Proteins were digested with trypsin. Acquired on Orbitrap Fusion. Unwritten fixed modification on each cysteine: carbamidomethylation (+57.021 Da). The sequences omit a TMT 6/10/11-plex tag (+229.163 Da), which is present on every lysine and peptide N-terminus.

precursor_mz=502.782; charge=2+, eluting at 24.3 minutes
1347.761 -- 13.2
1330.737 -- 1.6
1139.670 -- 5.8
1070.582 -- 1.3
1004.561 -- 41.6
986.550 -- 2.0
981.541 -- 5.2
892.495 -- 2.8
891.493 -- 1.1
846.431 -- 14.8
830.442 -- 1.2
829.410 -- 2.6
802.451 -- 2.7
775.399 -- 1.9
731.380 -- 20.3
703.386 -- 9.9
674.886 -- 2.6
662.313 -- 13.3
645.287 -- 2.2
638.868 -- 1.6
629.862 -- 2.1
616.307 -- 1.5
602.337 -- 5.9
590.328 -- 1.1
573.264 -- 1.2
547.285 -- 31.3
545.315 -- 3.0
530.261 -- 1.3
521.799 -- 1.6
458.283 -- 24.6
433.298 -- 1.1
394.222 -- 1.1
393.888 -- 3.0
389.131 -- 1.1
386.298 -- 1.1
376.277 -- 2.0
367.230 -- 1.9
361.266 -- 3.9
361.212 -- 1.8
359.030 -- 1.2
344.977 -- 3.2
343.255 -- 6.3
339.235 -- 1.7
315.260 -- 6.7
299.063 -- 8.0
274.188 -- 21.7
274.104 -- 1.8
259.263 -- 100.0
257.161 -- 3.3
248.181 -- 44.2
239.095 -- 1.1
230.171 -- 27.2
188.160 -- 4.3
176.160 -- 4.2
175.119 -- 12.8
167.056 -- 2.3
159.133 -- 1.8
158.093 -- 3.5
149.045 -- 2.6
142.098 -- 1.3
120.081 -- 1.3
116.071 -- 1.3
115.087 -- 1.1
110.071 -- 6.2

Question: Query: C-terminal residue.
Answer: That is arginine (R).

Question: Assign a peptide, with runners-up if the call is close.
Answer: LN[+0.9840]SGEVR (prob. 0.99)

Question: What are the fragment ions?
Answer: 1004.561 = parent; 547.285 = y5; 230.171 = intact tag; 458.283 = b2; 274.188 = y2; 731.380 = b5; 662.313 = y6; 175.119 = y1; 703.386 = a5; 315.260 = a1; 343.255 = b1; 602.337 = b4; 158.093 = y1-NH3; 257.161 = y2-NH3; 545.315 = b3; 802.451 = a6; 645.287 = y6-NH3; 274.104 = internal SGE; 530.261 = y5-NH3; 830.442 = b6; 389.131 = internal N[+0.9840]SGE

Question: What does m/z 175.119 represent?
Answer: m/z 175.119 = y1; the last residue (R), charge 1+.